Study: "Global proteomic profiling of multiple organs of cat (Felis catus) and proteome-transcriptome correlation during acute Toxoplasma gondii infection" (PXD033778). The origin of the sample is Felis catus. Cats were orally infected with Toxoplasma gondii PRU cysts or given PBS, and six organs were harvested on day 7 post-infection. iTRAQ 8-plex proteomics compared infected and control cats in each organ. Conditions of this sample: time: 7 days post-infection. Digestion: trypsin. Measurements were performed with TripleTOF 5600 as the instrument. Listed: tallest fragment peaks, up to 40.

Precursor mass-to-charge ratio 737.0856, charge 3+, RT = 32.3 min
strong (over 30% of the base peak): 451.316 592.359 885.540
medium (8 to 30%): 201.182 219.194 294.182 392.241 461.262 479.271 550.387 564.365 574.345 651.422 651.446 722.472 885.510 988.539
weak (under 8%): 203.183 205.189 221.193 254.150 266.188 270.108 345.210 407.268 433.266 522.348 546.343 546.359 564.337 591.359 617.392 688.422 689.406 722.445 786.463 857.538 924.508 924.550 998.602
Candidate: (+304.21)-SSLPPVLGTESDATVK(+304.21), 0.99
Modified residues: an iTRAQ 8-plex tag on the N-terminus and an iTRAQ 8-plex tag on K16
Chemical formula: C83[13C]14H165N23[15N]2O32
Intensity explained: 65%
Residues the ladder does not order: G8-D12
Peak labels: internal-PPV 294.182, b1 392.241, y1 451.316, b2-H2O 461.262, b2 479.271, y2 550.387, a3 564.365, b3-H2O 574.345, b3 592.359, y3 651.446, b4 689.406, y4 722.472, b5 786.463, a6 857.538, b6 885.540, b7 998.602